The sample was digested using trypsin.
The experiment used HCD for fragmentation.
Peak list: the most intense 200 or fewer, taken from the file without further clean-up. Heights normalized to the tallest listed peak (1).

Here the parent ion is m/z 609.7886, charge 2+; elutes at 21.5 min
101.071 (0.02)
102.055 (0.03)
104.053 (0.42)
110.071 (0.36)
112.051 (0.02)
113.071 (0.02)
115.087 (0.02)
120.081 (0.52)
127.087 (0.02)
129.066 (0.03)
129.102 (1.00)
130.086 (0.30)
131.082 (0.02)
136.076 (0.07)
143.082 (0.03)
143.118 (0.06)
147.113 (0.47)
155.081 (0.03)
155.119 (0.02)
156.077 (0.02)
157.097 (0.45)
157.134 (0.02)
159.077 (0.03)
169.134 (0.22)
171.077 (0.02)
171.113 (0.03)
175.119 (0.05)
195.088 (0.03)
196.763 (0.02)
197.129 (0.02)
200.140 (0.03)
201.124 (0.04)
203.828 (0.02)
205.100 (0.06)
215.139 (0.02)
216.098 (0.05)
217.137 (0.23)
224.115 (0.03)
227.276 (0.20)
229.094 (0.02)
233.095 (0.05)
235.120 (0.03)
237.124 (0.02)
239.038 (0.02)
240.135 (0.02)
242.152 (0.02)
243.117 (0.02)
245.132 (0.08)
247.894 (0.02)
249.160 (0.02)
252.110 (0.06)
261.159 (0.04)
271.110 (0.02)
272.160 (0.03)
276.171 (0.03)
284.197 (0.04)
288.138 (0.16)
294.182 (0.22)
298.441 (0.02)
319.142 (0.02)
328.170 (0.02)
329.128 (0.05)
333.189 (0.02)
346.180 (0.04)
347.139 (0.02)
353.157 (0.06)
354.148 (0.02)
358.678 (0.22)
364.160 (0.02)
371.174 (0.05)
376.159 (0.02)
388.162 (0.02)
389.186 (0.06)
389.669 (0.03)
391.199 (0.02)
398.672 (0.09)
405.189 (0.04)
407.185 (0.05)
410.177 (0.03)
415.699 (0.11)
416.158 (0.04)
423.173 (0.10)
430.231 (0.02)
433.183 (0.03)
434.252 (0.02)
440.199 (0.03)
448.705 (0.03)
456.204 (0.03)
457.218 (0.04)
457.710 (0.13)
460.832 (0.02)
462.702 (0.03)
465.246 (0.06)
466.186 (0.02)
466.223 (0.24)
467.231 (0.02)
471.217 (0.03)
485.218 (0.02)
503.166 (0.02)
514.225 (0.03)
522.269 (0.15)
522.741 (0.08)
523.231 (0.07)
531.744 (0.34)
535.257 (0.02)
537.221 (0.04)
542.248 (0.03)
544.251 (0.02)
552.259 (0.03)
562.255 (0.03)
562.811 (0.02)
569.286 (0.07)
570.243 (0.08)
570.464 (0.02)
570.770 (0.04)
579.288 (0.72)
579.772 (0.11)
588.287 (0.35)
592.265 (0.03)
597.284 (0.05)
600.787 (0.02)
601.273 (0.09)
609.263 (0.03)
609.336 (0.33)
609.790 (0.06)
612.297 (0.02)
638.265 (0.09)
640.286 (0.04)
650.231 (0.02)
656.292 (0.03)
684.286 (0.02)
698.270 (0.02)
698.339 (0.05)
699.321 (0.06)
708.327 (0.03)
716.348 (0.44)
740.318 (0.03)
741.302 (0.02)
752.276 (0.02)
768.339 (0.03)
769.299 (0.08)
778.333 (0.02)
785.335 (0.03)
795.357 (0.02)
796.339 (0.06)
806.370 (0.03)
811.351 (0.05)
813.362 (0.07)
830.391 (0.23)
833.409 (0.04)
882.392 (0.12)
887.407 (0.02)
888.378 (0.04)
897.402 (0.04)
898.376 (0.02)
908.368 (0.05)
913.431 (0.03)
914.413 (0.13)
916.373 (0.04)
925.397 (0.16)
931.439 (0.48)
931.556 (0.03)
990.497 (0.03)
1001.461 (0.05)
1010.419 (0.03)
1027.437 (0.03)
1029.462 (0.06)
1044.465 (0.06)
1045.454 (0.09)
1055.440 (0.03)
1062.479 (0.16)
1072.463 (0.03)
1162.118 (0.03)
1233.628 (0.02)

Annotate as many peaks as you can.
104.053: Imm-M | 110.071: Imm-H | 120.081: Imm-F | 129.102: a1+ | 130.086: y1-NH3+ | 147.113: y1+ | 157.097: b1+ | 195.088: HG internal | 205.100: MT-CO internal | 216.098: TN internal | 224.115: NH-CO internal | 229.094: GGN internal | 233.095: MT internal | 252.110: NH internal | 276.171: y2-H2O+ | 288.138: b2+ | 294.182: y2+ | 319.142: GNF internal | 329.128: MTN-H2O internal | 347.139: MTN internal | 353.157: TNH internal | 358.678: y7++ | 371.174: b3-H2O+ | 376.159: GGNF internal | 389.186: b3+ | 391.199: y3-NH3+ | 407.185: y8-NH3++ | 410.177: TNHG internal | 415.699: y8++ | 457.218: y9-H2O++ | 457.710: y9-NH3++ | 465.246: y4+ | 466.223: y9++ | 485.218: b4-H2O+ | 522.269: y5+ | 522.741: y10-H2O++ | 523.231: y10-NH3++ | 531.744: y10++ | 579.288: y6+ | 600.787: prec-H2O++ | 601.273: prec-NH3++ | 609.790: prec++ | 612.297: a5+ | 640.286: b5+ | 699.321: y7-NH3+ | 716.348: y7+ | 811.351: b8+ | 813.362: y8-NH3+ | 830.391: y8+ | 897.402: a9+ | 908.368: b9-NH3+ | 913.431: y9-H2O+ | 914.413: y9-NH3+ | 925.397: b9+ | 931.439: y9+ | 1044.465: y10-H2O+ | 1045.454: y10-NH3+ | 1055.440: b10-NH3+ | 1062.479: y10+ | 1072.463: b10+

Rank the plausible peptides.
#1 [Carbamyl]-LMTNHGGGNFK	0.85

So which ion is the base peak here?
m/z 129.102 is a1+: the first residue (L), charge 1+, minus CO.